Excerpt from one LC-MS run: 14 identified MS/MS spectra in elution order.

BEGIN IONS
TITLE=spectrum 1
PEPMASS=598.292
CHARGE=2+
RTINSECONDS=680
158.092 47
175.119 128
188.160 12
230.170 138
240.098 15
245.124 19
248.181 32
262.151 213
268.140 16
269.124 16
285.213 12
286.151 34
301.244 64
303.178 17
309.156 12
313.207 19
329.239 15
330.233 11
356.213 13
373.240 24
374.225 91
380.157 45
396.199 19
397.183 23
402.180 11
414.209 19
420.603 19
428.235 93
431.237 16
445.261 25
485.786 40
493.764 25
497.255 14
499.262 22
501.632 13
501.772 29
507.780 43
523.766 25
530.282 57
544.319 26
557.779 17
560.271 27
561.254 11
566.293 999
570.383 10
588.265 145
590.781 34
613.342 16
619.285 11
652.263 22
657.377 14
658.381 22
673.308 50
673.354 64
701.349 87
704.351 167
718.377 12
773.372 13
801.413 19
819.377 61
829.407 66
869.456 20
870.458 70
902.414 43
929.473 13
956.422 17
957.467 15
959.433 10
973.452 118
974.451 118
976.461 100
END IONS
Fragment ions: 175.119 = y1+, 303.178 = y2+, 431.237 = y3+, 544.319 = y4+, 704.351 = y5+, 819.377 = y6+, 652.263 = b3+, 158.092 = y1-NH3+, 286.151 = y2-NH3+, 414.209 = y3-NH3+, 428.235 = b2-CH4SO+, 588.265 = b3-CH4SO+, 701.349 = b4-CH4SO+, 829.407 = b5-CH4SO+, 957.467 = b6-CH4SO+, 566.293 = parent-CH4SO++, 230.170 = intact tag
Best hit: [TMT6plex]-M[Oxidation]DC[Carbamidomethyl]IQQR
Estimated probability: 90%
Close rivals: none in contention

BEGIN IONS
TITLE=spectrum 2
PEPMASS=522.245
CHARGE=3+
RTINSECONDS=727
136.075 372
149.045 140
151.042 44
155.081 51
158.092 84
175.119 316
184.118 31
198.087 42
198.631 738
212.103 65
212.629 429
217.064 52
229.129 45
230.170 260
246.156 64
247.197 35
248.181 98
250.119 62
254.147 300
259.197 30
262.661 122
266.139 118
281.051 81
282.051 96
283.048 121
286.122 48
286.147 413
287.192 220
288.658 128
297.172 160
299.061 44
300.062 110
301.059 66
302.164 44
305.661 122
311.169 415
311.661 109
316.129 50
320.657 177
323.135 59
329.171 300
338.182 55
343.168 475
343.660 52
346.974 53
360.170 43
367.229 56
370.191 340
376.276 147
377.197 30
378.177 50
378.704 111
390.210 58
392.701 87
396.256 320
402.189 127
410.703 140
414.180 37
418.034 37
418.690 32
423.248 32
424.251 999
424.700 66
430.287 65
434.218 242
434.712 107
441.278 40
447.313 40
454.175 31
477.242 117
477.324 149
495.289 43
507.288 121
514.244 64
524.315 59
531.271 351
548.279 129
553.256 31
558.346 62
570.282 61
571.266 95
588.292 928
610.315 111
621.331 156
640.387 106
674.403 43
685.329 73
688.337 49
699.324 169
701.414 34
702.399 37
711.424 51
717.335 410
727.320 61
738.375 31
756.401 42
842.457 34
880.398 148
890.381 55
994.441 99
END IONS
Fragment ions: 175.119 = y1+, 246.156 = y2+, 377.197 = y3+, 434.218 = y4+, 531.271 = y5+, 266.139 = y5++, 588.292 = y6+, 717.335 = y7+, 880.398 = y8+, 994.441 = y9+, 287.192 = b1+, 424.251 = b2+, 212.629 = b2++, 286.147 = b3++, 685.329 = b4+, 343.168 = b4++, 424.700 = b5++, 158.092 = y1-NH3+, 229.129 = y2-NH3+, 360.170 = y3-NH3+, 514.244 = y5-NH3+, 571.266 = y6-NH3+, 699.324 = y7-H2O+, 507.288 = b3-CH4SO+, 621.331 = b4-CH4SO+, 259.197 = a1+, 396.256 = a2+, 155.081 = internal GP, 212.103 = internal GPG, 286.122 = internal PGM, 136.075 = imm Y, 230.170 = intact tag
Best hit: [TMT6plex]-GHM[Oxidation]NYEGPGMAR
Estimated probability: 99%
Close rivals: none in contention

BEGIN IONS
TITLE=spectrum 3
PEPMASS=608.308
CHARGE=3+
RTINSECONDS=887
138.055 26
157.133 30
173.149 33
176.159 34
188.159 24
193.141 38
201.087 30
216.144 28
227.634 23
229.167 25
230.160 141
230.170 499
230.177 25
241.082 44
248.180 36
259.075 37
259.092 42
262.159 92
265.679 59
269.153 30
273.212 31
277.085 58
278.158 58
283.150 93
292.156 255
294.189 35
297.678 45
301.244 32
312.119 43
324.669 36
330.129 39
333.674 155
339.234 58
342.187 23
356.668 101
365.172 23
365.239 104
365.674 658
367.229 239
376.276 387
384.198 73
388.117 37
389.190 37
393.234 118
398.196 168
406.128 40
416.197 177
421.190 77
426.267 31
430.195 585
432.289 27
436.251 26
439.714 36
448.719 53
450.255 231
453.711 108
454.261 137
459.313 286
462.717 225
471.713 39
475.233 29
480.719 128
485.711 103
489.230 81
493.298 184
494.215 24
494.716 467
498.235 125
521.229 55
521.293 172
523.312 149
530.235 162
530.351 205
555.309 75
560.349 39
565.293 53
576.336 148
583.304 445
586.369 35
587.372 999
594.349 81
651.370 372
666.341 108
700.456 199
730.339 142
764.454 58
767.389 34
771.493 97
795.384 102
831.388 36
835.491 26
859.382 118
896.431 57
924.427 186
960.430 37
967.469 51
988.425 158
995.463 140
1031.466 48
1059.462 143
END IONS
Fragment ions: 376.276 = y1+, 523.312 = y2+, 262.159 = y2++, 594.349 = y3+, 297.678 = y3++, 651.370 = y4+, 764.454 = y5+, 835.491 = y6+, 367.229 = b1+, 454.261 = b2+, 227.634 = b2++, 583.304 = b3+, 292.156 = b3++, 730.339 = b4+, 365.674 = b4++, 859.382 = b5+, 430.195 = b5++, 988.425 = b6+, 494.716 = b6++, 1059.462 = b7+, 530.235 = b7++, 459.313 = y2-CH4SO+, 230.160 = y2-CH4SO++, 530.351 = y3-CH4SO+, 576.336 = y3-H2O+, 265.679 = y3-CH4SO++, 587.372 = y4-CH4SO+, 700.456 = y5-CH4SO+, 771.493 = y6-CH4SO+, 436.251 = b2-H2O+, 565.293 = b3-H2O+, 283.150 = b3-H2O++, 666.341 = b4-CH4SO+, 356.668 = b4-H2O++, 795.384 = b5-CH4SO+, 421.190 = b5-H2O++, 924.427 = b6-CH4SO+, 485.711 = b6-H2O++, 995.463 = b7-CH4SO+, 521.229 = b7-H2O++, 339.234 = a1+, 426.267 = a2+, 555.309 = a3+, 831.388 = a5+, 960.430 = a6+, 1031.466 = a7+, 201.087 = internal EA, 241.082 = internal EE-H2O, 259.075 = internal EM[Oxidation]-H2O, 259.092 = internal EE, 277.085 = internal EM[Oxidation], 312.119 = internal EEA-H2O, 330.129 = internal EEA, 388.117 = internal EM[Oxidation]E-H2O, 406.128 = internal EM[Oxidation]E, 230.170 = intact tag
Best hit: [TMT6plex]-HSEM[Oxidation]EEAIGAM[Oxidation]K[TMT6plex]
Estimated probability: 99%
Close rivals: none in contention

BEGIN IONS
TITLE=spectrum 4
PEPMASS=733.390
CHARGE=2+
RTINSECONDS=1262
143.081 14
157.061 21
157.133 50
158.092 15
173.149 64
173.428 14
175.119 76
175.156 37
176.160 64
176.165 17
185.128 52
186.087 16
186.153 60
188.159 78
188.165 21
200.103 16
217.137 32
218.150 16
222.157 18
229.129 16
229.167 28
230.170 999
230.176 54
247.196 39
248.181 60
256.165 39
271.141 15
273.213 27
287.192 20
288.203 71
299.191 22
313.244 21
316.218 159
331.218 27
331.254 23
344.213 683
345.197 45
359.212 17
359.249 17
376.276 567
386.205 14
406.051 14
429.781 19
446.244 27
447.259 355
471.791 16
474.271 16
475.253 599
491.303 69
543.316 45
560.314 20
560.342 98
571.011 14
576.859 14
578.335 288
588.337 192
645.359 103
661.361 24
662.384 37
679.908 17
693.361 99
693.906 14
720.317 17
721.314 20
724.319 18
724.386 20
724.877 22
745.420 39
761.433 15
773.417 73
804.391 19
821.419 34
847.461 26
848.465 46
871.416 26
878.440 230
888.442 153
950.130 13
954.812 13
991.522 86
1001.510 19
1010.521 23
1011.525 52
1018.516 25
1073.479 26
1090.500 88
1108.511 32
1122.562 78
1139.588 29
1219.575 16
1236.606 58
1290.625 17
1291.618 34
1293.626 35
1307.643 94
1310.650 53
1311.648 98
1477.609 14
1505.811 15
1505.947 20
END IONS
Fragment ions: 376.276 = y1+, 491.303 = y2+, 578.335 = y3+, 693.361 = y4+, 821.419 = y5+, 878.440 = y6+, 991.522 = y7+, 1122.562 = y8+, 344.213 = b1+, 475.253 = b2+, 588.337 = b3+, 645.359 = b4+, 773.417 = b5+, 888.442 = b6+, 1090.500 = b8+, 359.249 = y1-NH3+, 474.271 = y2-NH3+, 804.391 = y5-NH3+, 871.416 = b6-NH3+, 1073.479 = b8-NH3+, 316.218 = a1+, 447.259 = a2+, 560.342 = a3+, 745.420 = a5+, 724.386 = parent-H2O++, 724.877 = parent-NH3++, 158.092 = internal GQ-CO, 186.087 = internal GQ, 230.170 = intact tag
Best hit: [TMT6plex]-NMIGQDSDK[TMT6plex]
Estimated probability: 99%
Close rivals: none in contention

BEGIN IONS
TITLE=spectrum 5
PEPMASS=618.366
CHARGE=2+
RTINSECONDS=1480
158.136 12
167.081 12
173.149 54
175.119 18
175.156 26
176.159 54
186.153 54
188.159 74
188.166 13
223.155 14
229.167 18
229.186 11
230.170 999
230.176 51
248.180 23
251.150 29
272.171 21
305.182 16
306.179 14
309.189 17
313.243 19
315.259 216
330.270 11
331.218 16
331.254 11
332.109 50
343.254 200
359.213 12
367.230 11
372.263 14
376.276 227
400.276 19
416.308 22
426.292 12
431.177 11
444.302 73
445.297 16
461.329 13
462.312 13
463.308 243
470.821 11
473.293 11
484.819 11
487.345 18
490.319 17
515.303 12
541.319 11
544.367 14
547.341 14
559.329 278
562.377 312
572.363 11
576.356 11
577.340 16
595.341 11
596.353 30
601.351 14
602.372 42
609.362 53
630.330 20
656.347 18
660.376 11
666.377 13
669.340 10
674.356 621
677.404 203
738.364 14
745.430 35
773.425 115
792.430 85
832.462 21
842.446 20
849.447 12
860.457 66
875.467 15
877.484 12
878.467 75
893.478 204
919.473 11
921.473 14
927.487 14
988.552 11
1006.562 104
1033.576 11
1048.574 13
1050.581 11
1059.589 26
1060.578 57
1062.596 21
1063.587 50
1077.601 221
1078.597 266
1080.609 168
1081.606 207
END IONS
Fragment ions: 376.276 = y1+, 463.308 = y2+, 562.377 = y3+, 677.404 = y4+, 792.430 = y5+, 893.478 = y6+, 343.254 = b1+, 444.302 = b2+, 559.329 = b3+, 674.356 = b4+, 773.425 = b5+, 860.457 = b6+, 445.297 = y2-H2O+, 544.367 = y3-H2O+, 660.376 = y4-NH3+, 875.467 = y6-H2O+, 426.292 = b2-H2O+, 541.319 = b3-H2O+, 656.347 = b4-H2O+, 842.446 = b6-H2O+, 315.259 = a1+, 416.308 = a2+, 745.430 = a5+, 832.462 = a6+, 609.362 = parent-H2O++, 332.109 = internal TDD, 431.177 = internal TDDV, 230.170 = intact tag
Best hit: [TMT6plex]-LTDDVSK[TMT6plex]
Estimated probability: 99%
Close rivals: none in contention

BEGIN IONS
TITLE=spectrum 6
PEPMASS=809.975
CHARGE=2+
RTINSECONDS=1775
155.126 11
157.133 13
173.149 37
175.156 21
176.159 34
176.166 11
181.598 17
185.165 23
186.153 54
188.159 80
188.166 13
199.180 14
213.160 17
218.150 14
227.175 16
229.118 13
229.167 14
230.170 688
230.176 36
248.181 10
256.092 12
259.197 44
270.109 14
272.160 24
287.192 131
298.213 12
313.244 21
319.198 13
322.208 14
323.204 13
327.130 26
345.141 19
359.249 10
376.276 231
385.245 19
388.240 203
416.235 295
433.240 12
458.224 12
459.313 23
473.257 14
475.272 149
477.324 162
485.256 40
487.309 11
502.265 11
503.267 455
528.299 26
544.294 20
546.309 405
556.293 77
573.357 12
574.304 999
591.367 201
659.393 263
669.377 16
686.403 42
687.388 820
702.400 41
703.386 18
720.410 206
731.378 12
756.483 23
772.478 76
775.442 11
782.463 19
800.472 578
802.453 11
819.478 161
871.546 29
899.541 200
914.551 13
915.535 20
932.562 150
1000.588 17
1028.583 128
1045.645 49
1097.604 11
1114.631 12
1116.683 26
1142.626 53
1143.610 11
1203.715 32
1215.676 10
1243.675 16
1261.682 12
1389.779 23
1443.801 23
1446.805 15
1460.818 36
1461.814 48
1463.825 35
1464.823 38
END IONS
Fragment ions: 376.276 = y1+, 477.324 = y2+, 591.367 = y3+, 720.410 = y4+, 819.478 = y5+, 932.562 = y6+, 1045.645 = y7+, 1116.683 = y8+, 1203.715 = y9+, 287.192 = b1+, 416.235 = b2+, 503.267 = b3+, 574.304 = b4+, 687.388 = b5+, 800.472 = b6+, 899.541 = b7+, 1028.583 = b8+, 1142.626 = b9+, 1243.675 = b10+, 359.249 = y1-NH3+, 459.313 = y2-H2O+, 573.357 = y3-H2O+, 702.400 = y4-H2O+, 703.386 = y4-NH3+, 802.453 = y5-NH3+, 914.551 = y6-H2O+, 915.535 = y6-NH3+, 485.256 = b3-H2O+, 556.293 = b4-H2O+, 669.377 = b5-H2O+, 782.463 = b6-H2O+, 259.197 = a1+, 388.240 = a2+, 475.272 = a3+, 546.309 = a4+, 659.393 = a5+, 772.478 = a6+, 871.546 = a7+, 1000.588 = a8+, 1114.631 = a9+, 1215.676 = a10+, 185.165 = internal LV-CO, 199.180 = internal IL-CO, 213.160 = internal LV, 227.175 = internal IL, 229.118 = internal VE, 272.160 = internal SAI, 298.213 = internal AIL, 327.130 = internal ENT-H2O, 345.141 = internal ENT, 385.245 = internal SAIL, 230.170 = intact tag
Best hit: [TMT6plex]-GESAILVENTK[TMT6plex]
Estimated probability: 99%
Close rivals: none in contention

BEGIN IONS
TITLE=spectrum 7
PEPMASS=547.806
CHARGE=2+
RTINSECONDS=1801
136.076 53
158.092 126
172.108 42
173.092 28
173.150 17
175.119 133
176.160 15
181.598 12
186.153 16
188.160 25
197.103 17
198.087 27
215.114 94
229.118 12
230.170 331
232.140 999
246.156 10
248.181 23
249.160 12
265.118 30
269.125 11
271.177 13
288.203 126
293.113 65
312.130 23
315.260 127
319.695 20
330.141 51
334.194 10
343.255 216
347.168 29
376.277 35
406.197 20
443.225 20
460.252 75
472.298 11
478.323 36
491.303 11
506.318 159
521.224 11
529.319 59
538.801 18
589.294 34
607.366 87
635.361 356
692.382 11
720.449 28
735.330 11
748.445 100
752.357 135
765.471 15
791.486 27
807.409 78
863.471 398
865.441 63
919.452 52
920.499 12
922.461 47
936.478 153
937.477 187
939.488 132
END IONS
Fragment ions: 175.119 = y1+, 288.203 = y2+, 752.357 = y6+, 343.255 = b1+, 529.319 = b3+, 692.382 = b4+, 807.409 = b5+, 920.499 = b6+, 158.092 = y1-NH3+, 271.177 = y2-NH3+, 735.330 = y6-NH3+, 315.260 = a1+, 538.801 = parent-H2O++, 521.224 = internal EYDL, 136.076 = imm Y, 230.170 = intact tag
Best hit: [TMT6plex]-LGEYDLR
Estimated probability: 95%
Close rivals: none in contention

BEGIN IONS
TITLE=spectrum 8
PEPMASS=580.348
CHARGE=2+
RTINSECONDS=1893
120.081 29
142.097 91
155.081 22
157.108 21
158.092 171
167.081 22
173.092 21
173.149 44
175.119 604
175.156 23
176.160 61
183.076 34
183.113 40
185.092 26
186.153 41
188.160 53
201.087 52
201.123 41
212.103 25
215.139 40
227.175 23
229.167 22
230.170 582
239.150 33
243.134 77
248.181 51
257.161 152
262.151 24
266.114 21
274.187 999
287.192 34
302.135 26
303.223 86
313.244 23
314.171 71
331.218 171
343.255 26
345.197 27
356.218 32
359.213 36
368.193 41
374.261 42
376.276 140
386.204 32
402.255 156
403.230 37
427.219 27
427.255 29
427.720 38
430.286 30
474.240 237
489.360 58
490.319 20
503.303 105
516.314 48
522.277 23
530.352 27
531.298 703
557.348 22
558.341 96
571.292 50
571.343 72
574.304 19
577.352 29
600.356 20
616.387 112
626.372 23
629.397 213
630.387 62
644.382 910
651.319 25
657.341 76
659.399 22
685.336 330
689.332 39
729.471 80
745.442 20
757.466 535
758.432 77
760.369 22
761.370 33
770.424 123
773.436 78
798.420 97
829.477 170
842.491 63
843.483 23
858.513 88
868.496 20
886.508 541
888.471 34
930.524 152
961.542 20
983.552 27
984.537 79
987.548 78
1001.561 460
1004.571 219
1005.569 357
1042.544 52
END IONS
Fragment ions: 175.119 = y1+, 274.187 = y2+, 403.230 = y3+, 516.314 = y4+, 629.397 = y5+, 829.477 = y7+, 331.218 = b1+, 402.255 = b2+, 531.298 = b3+, 644.382 = b4+, 757.466 = b5+, 886.508 = b6+, 157.108 = y1-H2O+, 158.092 = y1-NH3+, 257.161 = y2-NH3+, 386.204 = y3-NH3+, 626.372 = b4-H2O+, 868.496 = b6-H2O+, 303.223 = a1+, 374.261 = a2+, 503.303 = a3+, 616.387 = a4+, 729.471 = a5+, 858.513 = a6+, 571.343 = parent-H2O++, 173.092 = internal AE-CO, 183.076 = internal AE-H2O, 201.087 = internal AE, 215.139 = internal EL-CO, 227.175 = internal LL, 243.134 = internal EL, 314.171 = internal AEL, 356.218 = internal ELL, 427.255 = internal AELL, 230.170 = intact tag
Best hit: [TMT6plex]-TAELLEVR
Estimated probability: 99%
Close rivals: none in contention

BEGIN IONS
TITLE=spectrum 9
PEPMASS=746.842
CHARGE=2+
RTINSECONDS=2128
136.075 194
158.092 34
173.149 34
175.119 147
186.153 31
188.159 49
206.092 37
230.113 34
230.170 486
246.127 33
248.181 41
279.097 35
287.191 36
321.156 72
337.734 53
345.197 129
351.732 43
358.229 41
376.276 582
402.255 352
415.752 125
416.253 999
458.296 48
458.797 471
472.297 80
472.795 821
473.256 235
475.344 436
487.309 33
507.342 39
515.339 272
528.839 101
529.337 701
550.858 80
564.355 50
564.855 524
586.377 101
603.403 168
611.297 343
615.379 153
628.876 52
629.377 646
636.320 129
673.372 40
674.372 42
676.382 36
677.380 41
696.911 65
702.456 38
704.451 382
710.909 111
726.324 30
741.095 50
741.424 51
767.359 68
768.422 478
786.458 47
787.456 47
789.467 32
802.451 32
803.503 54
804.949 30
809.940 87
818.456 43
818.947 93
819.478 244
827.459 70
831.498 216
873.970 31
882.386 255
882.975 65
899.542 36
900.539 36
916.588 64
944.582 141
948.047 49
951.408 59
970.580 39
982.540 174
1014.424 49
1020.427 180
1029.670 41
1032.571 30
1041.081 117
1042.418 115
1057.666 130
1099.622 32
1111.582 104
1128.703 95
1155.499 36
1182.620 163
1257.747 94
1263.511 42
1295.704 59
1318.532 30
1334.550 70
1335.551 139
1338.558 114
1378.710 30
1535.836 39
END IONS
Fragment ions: 175.119 = y1+, 611.297 = y4+, 726.324 = y5+, 1020.427 = y7+, 287.191 = b1+, 358.229 = b2+, 473.256 = b3+, 636.320 = b4+, 767.359 = b5+, 882.386 = b6+, 1042.418 = b7+, 1155.499 = b8+, 158.092 = y1-NH3+, 321.156 = y2-NH3+, 1014.424 = a7+, 136.075 = imm Y, 230.170 = intact tag
Best hit: [TMT6plex]-GADYMDC[Carbamidomethyl]LYR
Estimated probability: 90%
Close rivals: none in contention
Another precursor seems to contribute: [TMT6plex]-DK[TMT6plex]EIIAEYDTQVK[TMT6plex] (3+, m/z 747.10): 376.276 = y1+, 475.344 = y2+, 603.403 = y3+, 702.456 = b2+, 704.451 = y4+, 819.478 = y5+, 831.498 = b3+, 944.582 = b4+, 982.540 = y6+, 1057.666 = b5+, 1111.582 = y7+, 1128.703 = b6+, 1182.620 = y8+, 1257.747 = b7+, 1295.704 = y9+, 1535.836 = b9+

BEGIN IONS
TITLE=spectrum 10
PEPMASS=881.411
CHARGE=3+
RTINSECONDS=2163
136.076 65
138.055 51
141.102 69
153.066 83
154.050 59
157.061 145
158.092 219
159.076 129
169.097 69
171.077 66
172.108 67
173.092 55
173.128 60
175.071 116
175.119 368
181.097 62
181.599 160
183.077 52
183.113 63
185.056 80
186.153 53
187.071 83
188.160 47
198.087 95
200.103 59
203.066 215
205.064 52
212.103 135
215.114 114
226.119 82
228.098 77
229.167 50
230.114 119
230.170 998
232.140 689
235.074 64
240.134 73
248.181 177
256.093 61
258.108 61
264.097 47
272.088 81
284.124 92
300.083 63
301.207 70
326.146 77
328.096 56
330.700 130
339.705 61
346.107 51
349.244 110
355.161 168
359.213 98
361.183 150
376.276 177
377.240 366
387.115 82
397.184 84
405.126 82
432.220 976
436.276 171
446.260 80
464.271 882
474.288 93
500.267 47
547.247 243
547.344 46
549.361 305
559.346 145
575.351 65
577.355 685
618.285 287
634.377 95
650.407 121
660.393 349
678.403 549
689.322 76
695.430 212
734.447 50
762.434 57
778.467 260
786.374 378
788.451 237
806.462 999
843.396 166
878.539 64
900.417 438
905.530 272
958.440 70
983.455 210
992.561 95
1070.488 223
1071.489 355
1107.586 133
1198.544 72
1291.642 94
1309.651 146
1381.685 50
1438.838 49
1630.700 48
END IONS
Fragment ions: 175.119 = y1+, 232.140 = y2+, 361.183 = y3+, 181.097 = y3++, 432.220 = y4+, 547.247 = y5+, 618.285 = y6+, 689.322 = y7+, 786.374 = y8+, 843.396 = y9+, 900.417 = y10+, 377.240 = b1+, 464.271 = b2+, 577.355 = b3+, 678.403 = b4+, 806.462 = b5+, 905.530 = b6+, 992.561 = b7+, 1107.586 = b8+, 1309.651 = b10+, 158.092 = y1-NH3+, 215.114 = y2-NH3+, 983.455 = y11-CH4SO+, 1070.488 = y12-CH4SO+, 1198.544 = y13-CH4SO+, 446.260 = b2-H2O+, 559.346 = b3-H2O+, 660.393 = b4-H2O+, 788.451 = b5-H2O+, 1291.642 = b10-H2O+, 349.244 = a1+, 436.276 = a2+, 549.361 = a3+, 650.407 = a4+, 778.467 = a5+, 141.102 = internal PA-CO, 159.076 = internal DA-CO, 169.097 = internal PA, 172.108 = internal AQ-CO, 175.071 = internal SD-CO, 185.056 = internal SD-H2O, 187.071 = internal DA, 200.103 = internal AQ, 203.066 = internal SD, 205.064 = internal M[Oxidation]G, 212.103 = internal GGP, 226.119 = internal GPA, 230.114 = internal TQ, 235.074 = internal SM[Oxidation], 240.134 = internal PAA, 258.108 = internal AAD, 355.161 = internal PAAD, 405.126 = internal SDSD, 230.170 = intact tag
Best hit: [TMT6plex]-FSITQVSDSDAQSM[Oxidation]GGPAADAEGR
Estimated probability: 99%
Close rivals: none in contention

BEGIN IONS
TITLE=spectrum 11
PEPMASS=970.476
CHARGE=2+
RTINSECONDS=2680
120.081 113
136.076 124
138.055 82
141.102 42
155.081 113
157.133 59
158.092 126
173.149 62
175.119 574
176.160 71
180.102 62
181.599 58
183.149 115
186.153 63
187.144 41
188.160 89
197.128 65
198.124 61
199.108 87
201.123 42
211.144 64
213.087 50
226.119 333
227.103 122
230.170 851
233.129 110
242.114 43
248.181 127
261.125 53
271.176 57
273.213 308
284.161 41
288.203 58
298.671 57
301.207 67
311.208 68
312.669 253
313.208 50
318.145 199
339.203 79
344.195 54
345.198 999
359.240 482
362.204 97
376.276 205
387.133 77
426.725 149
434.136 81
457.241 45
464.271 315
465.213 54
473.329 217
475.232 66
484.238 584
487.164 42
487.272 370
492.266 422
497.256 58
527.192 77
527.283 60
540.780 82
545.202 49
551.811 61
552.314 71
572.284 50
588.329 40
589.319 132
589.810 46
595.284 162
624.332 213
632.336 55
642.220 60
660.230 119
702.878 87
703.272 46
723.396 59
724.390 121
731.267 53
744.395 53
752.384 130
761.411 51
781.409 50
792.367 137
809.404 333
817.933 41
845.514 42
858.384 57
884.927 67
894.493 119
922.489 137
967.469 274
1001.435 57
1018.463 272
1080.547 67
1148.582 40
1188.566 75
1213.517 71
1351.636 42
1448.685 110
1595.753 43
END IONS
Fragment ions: 175.119 = y1+, 288.203 = y2+, 359.240 = y3+, 632.336 = y6+, 792.367 = y7+, 1018.463 = y9+, 1188.566 = y11+, 1351.636 = y12+, 1448.685 = y13+, 1595.753 = y14+, 345.198 = b1+, 492.266 = b2+, 589.319 = b3+, 752.384 = b4+, 809.404 = b5+, 922.489 = b6+, 1148.582 = b8+, 158.092 = y1-NH3+, 271.176 = y2-NH3+, 457.241 = y4-NH3+, 1001.435 = y9-NH3+, 464.271 = a2+, 724.390 = a4+, 781.409 = a5+, 894.493 = a6+, 318.145 = internal PYG, 387.133 = internal PEC[Carbamidomethyl], 434.136 = internal C[Carbamidomethyl]GTD, 465.213 = internal FPYG, 545.202 = internal PEC[Carbamidomethyl]GT, 660.230 = internal PEC[Carbamidomethyl]GTD, 120.081 = imm F, 136.076 = imm Y, 230.170 = intact tag
Best hit: [TMT6plex]-DFPYGIPEC[Carbamidomethyl]GTDALR
Estimated probability: 99%
Close rivals: none in contention

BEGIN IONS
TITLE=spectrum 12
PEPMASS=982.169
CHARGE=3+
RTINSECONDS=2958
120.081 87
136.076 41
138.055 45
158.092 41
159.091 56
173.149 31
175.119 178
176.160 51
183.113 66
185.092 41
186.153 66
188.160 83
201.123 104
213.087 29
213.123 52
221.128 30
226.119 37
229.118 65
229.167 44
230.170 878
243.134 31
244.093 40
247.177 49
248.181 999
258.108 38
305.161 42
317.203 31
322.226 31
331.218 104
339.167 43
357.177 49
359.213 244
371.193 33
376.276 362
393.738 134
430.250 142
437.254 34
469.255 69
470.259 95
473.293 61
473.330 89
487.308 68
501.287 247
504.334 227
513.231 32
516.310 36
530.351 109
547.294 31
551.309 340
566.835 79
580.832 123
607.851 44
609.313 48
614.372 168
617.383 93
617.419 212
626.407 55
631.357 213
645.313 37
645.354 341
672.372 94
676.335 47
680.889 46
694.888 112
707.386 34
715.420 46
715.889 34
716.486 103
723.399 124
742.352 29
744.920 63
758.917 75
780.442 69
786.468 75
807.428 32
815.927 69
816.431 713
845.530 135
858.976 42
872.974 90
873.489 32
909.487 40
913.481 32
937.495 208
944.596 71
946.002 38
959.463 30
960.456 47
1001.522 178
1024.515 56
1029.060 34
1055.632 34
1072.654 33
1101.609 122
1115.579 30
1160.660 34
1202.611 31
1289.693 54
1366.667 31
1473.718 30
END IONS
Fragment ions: 376.276 = y1+, 473.330 = y2+, 530.351 = y3+, 617.383 = y4+, 780.442 = y5+, 909.487 = y6+, 1024.515 = y7+, 786.468 = b5+, 393.738 = b5++, 437.254 = b6++, 1101.609 = b8+, 551.309 = b8++, 607.851 = b9++, 672.372 = b10++, 715.889 = b11++, 136.076 = imm Y, 230.170 = intact tag
Best hit: [TMT6plex]-RSVVDSLDIESM[Oxidation]TIEDEYSGPK[TMT6plex]
Estimated probability: 99%
Close rivals: none in contention

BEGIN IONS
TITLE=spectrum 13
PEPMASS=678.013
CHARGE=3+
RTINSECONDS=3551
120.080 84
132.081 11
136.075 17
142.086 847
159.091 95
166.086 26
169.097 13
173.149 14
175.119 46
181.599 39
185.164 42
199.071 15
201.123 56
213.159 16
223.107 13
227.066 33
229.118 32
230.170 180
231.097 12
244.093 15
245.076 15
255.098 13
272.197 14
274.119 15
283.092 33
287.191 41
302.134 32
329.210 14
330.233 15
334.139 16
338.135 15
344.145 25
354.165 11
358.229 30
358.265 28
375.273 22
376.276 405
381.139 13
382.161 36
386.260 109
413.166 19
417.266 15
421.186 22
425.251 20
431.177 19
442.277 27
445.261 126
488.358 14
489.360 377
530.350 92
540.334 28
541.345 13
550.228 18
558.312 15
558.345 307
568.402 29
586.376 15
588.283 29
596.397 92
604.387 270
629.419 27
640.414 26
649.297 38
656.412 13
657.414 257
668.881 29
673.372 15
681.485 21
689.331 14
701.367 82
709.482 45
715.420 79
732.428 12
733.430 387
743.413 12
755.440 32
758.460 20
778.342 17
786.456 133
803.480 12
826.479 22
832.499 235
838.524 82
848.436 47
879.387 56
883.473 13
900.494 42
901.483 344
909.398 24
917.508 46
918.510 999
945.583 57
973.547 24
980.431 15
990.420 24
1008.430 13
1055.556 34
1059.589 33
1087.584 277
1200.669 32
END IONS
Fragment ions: 175.119 = y1+, 421.186 = y3+, 550.228 = y4+, 649.297 = y5+, 778.342 = y6+, 879.387 = y7+, 1008.430 = y8+, 287.191 = b1+, 386.260 = b2+, 596.397 = b4+, 709.482 = b5+, 838.524 = b6+, 990.420 = y8-H2O+, 358.265 = a2+, 568.402 = a4+, 681.485 = a5+, 159.091 = imm W, 230.170 = intact tag
Best hit: [TMT6plex]-GVPLLEWETEVEMDR
Estimated probability: 90%
Close rivals: none in contention

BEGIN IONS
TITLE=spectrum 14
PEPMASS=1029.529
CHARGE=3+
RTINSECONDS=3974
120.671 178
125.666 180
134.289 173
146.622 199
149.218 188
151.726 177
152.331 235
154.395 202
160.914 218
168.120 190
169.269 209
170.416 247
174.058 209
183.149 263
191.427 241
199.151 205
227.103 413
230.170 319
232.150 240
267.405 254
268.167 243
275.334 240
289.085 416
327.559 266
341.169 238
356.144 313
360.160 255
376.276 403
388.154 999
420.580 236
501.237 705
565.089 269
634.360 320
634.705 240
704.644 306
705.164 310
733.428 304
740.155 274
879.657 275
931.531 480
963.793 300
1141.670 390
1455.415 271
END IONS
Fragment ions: 376.276 = y1+, 634.360 = y3+, 733.428 = y4+, 931.531 = y6+, 1141.670 = y8+, 174.058 = b1+, 289.085 = b2+, 388.154 = b3+, 501.237 = b4+, 360.160 = a3+, 356.144 = internal PEE, 230.170 = intact tag
Best hit: [Acetyl]-MDVLAEEFGSLTPEELAAPIPTVEEK[TMT6plex]
Estimated probability: 90%
Close rivals: none in contention

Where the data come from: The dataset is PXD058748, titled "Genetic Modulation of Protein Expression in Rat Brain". Biological source: Rattus norvegicus. Experimental condition: material: whole brain. Digestion was done with trypsin. Run on Orbitrap Fusion, fragmented with HCD.